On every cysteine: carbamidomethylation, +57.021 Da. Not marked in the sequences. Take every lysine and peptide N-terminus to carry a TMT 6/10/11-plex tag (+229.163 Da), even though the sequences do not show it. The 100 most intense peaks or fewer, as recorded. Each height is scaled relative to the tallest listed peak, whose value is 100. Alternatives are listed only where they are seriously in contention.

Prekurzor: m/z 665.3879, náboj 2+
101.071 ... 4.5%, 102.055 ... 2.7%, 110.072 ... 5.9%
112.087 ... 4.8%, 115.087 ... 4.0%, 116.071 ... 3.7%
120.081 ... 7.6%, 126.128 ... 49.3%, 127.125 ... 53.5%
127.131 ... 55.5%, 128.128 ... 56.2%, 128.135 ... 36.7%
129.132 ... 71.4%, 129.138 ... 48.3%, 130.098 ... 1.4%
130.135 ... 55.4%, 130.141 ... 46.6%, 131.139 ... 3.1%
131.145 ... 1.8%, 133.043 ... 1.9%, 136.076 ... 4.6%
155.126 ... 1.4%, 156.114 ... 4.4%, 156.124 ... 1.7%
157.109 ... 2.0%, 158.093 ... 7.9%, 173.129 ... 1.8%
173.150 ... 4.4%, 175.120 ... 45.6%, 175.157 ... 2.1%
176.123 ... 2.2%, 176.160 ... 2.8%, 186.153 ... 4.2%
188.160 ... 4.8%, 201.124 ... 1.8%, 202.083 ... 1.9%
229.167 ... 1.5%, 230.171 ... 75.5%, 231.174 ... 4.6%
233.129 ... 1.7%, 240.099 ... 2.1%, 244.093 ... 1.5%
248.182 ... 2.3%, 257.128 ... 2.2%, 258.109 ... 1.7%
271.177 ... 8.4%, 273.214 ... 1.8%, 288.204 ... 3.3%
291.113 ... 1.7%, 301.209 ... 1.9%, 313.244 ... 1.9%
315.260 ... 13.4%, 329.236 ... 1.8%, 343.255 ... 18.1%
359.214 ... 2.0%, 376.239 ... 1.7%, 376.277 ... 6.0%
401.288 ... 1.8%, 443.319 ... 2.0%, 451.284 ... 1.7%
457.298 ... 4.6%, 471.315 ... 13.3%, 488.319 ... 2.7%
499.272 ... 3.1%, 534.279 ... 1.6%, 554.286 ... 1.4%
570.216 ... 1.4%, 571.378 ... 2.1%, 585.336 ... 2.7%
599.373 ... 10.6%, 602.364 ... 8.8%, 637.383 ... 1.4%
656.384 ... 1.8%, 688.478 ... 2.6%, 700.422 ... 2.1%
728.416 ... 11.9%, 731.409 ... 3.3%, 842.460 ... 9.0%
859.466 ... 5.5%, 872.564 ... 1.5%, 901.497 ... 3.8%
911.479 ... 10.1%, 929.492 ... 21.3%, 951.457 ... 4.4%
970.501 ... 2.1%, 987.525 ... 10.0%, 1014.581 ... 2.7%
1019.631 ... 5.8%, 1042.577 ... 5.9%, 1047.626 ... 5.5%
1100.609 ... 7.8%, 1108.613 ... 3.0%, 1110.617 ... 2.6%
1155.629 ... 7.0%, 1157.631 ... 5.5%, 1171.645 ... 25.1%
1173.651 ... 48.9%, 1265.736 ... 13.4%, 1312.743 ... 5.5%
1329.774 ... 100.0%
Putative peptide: LQQENSILR (confidence 0.99)
Mods: only the fixed ones; Chemical formula: C54[13C]4H101N16[15N]O18; Theoretical neutral mass: 1328.7615 Da; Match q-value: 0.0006; Observed mass: 1328.761 Da; Residues the ladder does not order: none
What each peak is: precursor 1329.774, intact tag 230.171, tag reporter 129.132, tag reporter 128.128, tag reporter 127.131, tag reporter 130.135, tag reporter 127.125, tag reporter 126.128, tag reporter 129.138, tag reporter 130.141, y1 175.120, tag reporter 128.135, b6 929.492, b1 343.255, a1 315.260, b2 471.315, b4 728.416, b3 599.373, b6-H2O 911.479, y8 987.525, b5 842.460, y5 602.364, y2-NH3 271.177, y1-NH3 158.093, b7 1042.577, y7 859.466, imm. R-NH3 112.087, intact tag M+1 231.174, imm. Q 101.071, a6 901.497, y6 731.409, y2 288.204, tag reporter 131.139, y5-NH3 585.336, y4 488.319, imm. E 102.055, a7 1014.581, y1 M+1 176.123, y8-NH3 970.501, a4 700.422, a3 571.378, y1-H2O 157.109, a2 443.319, tag reporter 131.145, y3 401.288, precursor-H2O^2 656.384

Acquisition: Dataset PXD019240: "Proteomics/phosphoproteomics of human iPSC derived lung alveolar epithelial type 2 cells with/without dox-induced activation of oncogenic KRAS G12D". The sample was prepared from Homo sapiens. Experimental condition: strain: iPSC line with NKX2-1 GFP and SFTPC tdTomato reporters; material: iPSC-derived alveolar epithelial type 2 cells; genotype: doxycycline-inducible KRAS G12D in AAVS1; extract: whole proteome; tmt mix: doxycycline vs vehicle. Proteins were digested with trypsin. What were the spectra measured on? Q Exactive HF-X. Where isotope peaks gave a fragment's charge, it was converted to its singly charged m/z.